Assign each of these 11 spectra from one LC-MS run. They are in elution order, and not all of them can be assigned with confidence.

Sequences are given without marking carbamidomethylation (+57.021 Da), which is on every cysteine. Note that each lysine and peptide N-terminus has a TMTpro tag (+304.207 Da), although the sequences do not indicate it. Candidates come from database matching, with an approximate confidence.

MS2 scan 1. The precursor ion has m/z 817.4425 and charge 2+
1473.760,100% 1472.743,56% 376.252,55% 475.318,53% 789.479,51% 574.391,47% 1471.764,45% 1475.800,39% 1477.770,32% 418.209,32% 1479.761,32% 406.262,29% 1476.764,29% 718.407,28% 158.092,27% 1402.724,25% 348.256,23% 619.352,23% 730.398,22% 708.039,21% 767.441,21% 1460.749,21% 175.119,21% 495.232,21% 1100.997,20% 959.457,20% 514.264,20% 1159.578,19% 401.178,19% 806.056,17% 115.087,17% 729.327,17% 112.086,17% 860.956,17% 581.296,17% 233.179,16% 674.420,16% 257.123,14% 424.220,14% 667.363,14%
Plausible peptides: {"AVVTNVQAENER": "99%"}
What each peak is: 112.086: imm. R-17, 158.092: y1-17, 175.119: y1, 348.256: a1, 376.252: b1, 401.178: y3-17, 418.209: y3, 475.318: b2, 574.391: b3, 729.327: y6-17, 789.479: b5, 959.457: y8, 1159.578: y10

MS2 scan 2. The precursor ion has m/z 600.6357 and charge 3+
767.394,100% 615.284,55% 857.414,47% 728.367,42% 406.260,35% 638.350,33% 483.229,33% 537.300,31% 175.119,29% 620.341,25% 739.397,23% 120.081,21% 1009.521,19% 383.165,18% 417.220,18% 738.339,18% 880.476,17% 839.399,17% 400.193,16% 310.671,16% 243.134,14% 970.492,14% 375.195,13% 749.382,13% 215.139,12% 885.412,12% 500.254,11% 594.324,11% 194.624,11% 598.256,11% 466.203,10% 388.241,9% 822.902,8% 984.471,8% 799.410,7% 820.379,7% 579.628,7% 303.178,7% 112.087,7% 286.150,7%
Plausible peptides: {"CSEGFVLAEDGRR": "90%"}
What each peak is: 112.087: imm. R-17, 120.081: imm. F, 175.119: y1, 194.624: y3^2, 243.134: y4-18^2, 388.241: y3, 615.284: y5-17, 738.339: b4, 799.410: y7-17, 857.414: a5, 885.412: b5, 984.471: b6

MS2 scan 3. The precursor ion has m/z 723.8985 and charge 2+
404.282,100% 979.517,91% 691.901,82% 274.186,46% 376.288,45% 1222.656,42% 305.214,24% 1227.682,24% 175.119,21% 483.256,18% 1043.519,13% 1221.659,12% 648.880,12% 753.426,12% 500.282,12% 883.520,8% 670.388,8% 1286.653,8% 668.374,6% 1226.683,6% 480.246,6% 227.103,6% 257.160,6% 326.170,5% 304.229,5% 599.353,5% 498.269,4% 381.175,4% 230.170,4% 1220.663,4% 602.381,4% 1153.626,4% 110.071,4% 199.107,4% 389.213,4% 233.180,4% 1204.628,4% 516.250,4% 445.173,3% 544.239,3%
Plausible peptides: {"VPEM[Oxidation]AVPEVR": "99%"}
What each peak is: 175.119: y1, 199.107: int. PE-28, 227.103: int. PE, 257.160: y2-17, 274.186: y2, 305.214: intact tag, 326.170: int. VPE, 376.288: a1, 404.282: b1, 445.173: int. PEM[Oxidation]A, 483.256: y4-17, 500.282: y4, 544.239: int. PEM[Oxidation]AV, 599.353: y5, 602.381: a3, 670.388: y6, 691.901: p-64^2, 753.426: y7-64, 883.520: b6-64, 979.517: y9-64, 1043.519: y9

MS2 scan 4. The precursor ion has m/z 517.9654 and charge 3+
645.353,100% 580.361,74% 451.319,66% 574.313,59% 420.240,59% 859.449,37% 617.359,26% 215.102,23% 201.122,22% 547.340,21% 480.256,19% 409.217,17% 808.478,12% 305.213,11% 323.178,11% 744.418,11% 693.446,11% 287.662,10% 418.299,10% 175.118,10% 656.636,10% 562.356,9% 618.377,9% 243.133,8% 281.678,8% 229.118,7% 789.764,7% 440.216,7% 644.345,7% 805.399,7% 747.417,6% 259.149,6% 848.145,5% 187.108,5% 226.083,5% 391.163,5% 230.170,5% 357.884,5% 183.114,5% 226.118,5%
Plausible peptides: {"DPGAVDLEK": "99%"}
What each peak is: 187.108: int. VD-28, 201.122: int. DL-28, 215.102: int. VD, 226.118: int. PGA, 229.118: int. DL, 243.133: int. LE, 281.678: y2-18^2, 305.213: intact tag, 420.240: b1, 440.216: int. PGAVD, 451.319: y1, 562.356: y2-18, 574.313: b3, 580.361: y2, 617.359: a4, 645.353: b4, 693.446: y3, 744.418: b5, 808.478: y4, 859.449: b6

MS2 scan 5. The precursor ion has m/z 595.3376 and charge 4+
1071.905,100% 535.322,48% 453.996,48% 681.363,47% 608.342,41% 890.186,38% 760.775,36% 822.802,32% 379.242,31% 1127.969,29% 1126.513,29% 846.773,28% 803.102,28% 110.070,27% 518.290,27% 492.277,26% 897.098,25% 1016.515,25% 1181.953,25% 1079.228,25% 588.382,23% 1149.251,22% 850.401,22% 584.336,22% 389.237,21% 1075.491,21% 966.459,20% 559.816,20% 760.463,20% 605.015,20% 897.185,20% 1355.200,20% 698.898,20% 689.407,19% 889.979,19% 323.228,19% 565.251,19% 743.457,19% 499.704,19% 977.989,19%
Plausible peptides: {"MVIHVFSLQQMTAHK": "90%"}
What each peak is: 110.070: imm. H, 535.322: b2, 559.816: b7^2, 588.382: y2, 760.463: y4

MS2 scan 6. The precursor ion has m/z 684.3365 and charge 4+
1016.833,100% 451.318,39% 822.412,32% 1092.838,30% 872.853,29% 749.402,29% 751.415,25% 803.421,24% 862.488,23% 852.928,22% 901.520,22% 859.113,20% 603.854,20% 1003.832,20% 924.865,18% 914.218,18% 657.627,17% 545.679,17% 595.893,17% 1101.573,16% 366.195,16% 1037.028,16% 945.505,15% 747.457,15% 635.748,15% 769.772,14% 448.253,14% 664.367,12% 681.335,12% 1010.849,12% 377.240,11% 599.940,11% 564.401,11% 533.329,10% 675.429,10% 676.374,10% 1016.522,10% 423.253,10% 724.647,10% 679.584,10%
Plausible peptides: {"VEESLMNCAQNETCEALK": "90%"}
What each peak is: 451.318: y1, 533.329: b2, 564.401: y2, 747.457: y4-17, 749.402: b4, 862.488: b5

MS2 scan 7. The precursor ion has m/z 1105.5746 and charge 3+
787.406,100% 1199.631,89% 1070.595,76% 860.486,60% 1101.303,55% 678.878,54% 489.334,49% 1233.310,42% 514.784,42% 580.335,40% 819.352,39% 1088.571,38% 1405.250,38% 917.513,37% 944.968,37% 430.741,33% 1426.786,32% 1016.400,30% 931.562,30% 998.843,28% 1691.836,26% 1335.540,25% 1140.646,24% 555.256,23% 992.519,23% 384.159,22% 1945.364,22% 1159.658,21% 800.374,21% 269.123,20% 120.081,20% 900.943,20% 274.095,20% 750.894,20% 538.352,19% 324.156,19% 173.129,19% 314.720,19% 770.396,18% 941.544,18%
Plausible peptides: {"ALQDQVSIQSADAQEQVEGLLAENNALR": "90%"}
What each peak is: 489.334: b2, 787.406: y7, 860.486: b5, 941.544: b6-18, 1070.595: y10, 1159.658: b8, 1199.631: y11, 1426.786: y13

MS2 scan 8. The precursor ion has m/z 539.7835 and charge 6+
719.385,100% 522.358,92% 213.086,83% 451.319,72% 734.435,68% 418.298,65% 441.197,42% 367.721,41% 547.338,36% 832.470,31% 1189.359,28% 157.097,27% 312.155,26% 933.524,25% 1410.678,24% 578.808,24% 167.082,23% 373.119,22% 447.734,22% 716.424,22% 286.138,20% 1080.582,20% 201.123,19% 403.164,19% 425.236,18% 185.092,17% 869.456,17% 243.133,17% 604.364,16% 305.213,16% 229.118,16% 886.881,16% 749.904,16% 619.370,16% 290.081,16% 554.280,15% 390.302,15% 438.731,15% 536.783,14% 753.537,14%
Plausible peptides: {"LEGDLTGPSVGVEVPDVELECPDAK": "90%"}
What each peak is: 157.097: int. VG, 167.082: int. PS-18, 185.092: int. PS, 201.123: int. DL-28, 213.086: int. PD, 229.118: int. DL, 243.133: int. EL, 286.138: int. GDL, 290.081: int. EC, 305.213: intact tag, 312.155: int. VPD, 367.721: y4^2, 373.119: int. CPD, 390.302: a1, 403.164: int. LEC, 418.298: b1, 425.236: int. VEVP, 438.731: y5-18^2, 441.197: int. EVPD, 447.734: y5^2, 451.319: y1, 522.358: y2, 536.783: p-18^6, 547.338: b2, 554.280: int. PDVEL, 604.364: b3, 619.370: y3-18, 716.424: y4-18, 719.385: b4, 734.435: y4, 832.470: b5, 933.524: b6

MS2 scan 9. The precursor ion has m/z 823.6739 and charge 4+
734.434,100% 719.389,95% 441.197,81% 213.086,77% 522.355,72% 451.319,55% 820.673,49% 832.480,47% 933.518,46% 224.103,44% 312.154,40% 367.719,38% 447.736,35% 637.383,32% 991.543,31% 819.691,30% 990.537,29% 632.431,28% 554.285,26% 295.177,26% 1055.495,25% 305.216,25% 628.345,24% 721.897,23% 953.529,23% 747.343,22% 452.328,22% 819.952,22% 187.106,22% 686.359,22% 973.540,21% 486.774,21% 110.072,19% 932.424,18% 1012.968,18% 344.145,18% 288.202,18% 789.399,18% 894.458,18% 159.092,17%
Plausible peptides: {"LEGDLTGPSVDVEVPDVELECPDAK": "90%"}
What each peak is: 187.106: int. SV, 213.086: int. PD, 312.154: int. VPD, 344.145: int. DVE, 367.719: y4^2, 441.197: int. EVPD, 447.736: y5^2, 451.319: y1, 522.355: y2, 637.383: y3, 719.389: b4, 734.434: y4, 894.458: y5, 933.518: b6, 990.537: b7, 991.543: b7 isotope

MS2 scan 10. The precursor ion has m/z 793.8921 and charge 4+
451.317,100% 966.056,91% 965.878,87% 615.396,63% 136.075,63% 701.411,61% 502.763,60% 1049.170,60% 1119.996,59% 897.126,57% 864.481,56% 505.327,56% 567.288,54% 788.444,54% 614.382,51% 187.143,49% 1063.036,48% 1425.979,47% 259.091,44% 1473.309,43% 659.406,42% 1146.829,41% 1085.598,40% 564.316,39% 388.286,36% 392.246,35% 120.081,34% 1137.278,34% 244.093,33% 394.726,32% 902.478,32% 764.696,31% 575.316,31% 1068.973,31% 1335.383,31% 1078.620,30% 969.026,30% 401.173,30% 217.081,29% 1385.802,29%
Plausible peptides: {"SLPGESEEMMEEVDQVTLYSYK": "90%"}
What each peak is: 136.075: imm. Y, 392.246: b1, 451.317: y1, 505.327: b2, 614.382: y2, 659.406: b4, 701.411: y3, 788.444: b5, 864.481: y4, 1078.620: y6

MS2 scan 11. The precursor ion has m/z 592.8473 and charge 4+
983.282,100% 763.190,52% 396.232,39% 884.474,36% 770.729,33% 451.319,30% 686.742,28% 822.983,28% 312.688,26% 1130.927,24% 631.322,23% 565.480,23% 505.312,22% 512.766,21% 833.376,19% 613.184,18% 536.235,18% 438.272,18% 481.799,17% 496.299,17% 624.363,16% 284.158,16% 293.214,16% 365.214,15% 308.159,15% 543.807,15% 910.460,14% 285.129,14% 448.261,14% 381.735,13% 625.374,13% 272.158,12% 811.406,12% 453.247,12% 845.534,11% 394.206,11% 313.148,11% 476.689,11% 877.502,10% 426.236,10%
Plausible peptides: {"TAFLASLVSALQAPDGAK": "60%"}
What each peak is: 396.232: y5^2, 451.319: y1, 543.807: y8-17^2, 624.363: b3, 877.502: b6-18

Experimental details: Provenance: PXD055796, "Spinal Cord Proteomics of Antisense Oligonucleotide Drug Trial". The material is from Homo sapiens. Conditions of this sample: run type: fraction series; material: spinal cord tissue; extract: high-pH reversed-phase peptide fraction; fraction: 56. Proteins were subjected to digestion with trypsin. Note that the data were acquired on Orbitrap Astral with HCD fragmentation.